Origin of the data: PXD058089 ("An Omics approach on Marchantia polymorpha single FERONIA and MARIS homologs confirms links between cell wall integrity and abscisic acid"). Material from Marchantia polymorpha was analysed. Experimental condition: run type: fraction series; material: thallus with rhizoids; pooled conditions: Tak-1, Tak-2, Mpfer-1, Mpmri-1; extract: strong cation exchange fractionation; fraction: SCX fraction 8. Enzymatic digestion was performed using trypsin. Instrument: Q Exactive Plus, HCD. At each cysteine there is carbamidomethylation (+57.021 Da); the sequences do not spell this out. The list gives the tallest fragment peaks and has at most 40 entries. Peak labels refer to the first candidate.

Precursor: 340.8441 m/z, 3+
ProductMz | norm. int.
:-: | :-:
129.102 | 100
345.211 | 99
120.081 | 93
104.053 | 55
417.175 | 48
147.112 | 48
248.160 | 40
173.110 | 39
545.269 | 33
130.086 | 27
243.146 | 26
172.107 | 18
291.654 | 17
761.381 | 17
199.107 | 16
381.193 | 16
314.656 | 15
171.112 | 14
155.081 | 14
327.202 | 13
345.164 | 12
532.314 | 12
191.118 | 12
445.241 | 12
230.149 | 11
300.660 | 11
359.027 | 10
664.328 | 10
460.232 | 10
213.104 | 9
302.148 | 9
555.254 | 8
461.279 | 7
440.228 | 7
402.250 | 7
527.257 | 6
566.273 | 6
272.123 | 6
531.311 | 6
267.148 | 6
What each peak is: M immonium at 104.053, F immonium at 120.081, y1-H2O at 129.102, y1-NH3 at 130.086, y1 at 147.112, internal PG at 155.081, internal PT-CO at 171.112, y3²⁺ at 173.110, internal PT at 199.107, y2-H2O at 230.149, y2 at 248.160, internal PGF at 302.148, y3-H2O at 327.202, y3 at 345.211, y7²⁺ at 381.193, internal PGFD at 417.175, y8²⁺ at 445.241, y6 at 664.328, y7 at 761.381
Top candidate: MKPGFDPTK (prob. 0.99)
Mods: none
Elemental formula: C46H73N11O13S
Precursor error: -0.5 ppm
Explained intensity: 74%
Source protein: NAD(P)-binding domain-containing protein (AXG93_3437s1150, A0A176W1I1)
Location: 180-188
Organism: Marchantia polymorpha
Neutral mass: 1019.510 Da
Order taken from the database: G4-D6